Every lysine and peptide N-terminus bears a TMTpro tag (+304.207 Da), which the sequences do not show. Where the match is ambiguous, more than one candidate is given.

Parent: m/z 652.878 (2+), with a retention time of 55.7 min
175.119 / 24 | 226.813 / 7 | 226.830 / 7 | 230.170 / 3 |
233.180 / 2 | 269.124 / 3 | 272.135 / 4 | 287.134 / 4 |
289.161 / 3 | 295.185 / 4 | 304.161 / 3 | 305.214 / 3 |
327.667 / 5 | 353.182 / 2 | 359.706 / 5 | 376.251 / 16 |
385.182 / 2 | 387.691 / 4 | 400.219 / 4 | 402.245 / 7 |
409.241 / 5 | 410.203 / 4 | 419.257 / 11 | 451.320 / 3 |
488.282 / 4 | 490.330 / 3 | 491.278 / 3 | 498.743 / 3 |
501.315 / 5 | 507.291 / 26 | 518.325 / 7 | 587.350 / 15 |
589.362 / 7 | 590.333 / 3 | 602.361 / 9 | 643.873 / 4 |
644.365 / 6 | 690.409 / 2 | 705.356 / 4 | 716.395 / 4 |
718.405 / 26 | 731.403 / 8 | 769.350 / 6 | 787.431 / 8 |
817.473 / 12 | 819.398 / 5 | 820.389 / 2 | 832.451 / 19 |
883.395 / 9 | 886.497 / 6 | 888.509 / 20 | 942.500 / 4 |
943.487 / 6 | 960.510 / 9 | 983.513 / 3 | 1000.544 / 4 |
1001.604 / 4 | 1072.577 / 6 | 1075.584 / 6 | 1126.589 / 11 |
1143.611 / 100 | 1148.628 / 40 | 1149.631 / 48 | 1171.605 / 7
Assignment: NVAEVALER
P(correct): 99%
Modifications: only the fixed ones | Monoisotopic mass: 1303.7421 Da | Intensity explained: 29% | Bond coverage: 8 of 8 | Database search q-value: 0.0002 | Species: Bdellovibrio bacteriovorus
Assignments:
175.119,y1
287.134,y2-NH3
304.161,y2
305.214,cleaved tag
400.219,y3-NH3
419.257,b1
488.282,y4
490.330,a2
518.325,b2
587.350,y5
589.362,b3
643.873,precursor-H2O(2+)
644.365,precursor-NH3(2+)
690.409,a4
716.395,y6
718.405,b4
787.431,y7
817.473,b5
886.497,y8
888.509,b6

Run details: The sample material stems from Bdellovibrio bacteriovorus HD100. The sample: strain: HD100 and K-12 MG1655; material: cell pellet; genotype: wild type; medium: Ca/HEPES buffer. Protein digestion was performed with trypsin. The measurements were made on Orbitrap Fusion Lumos.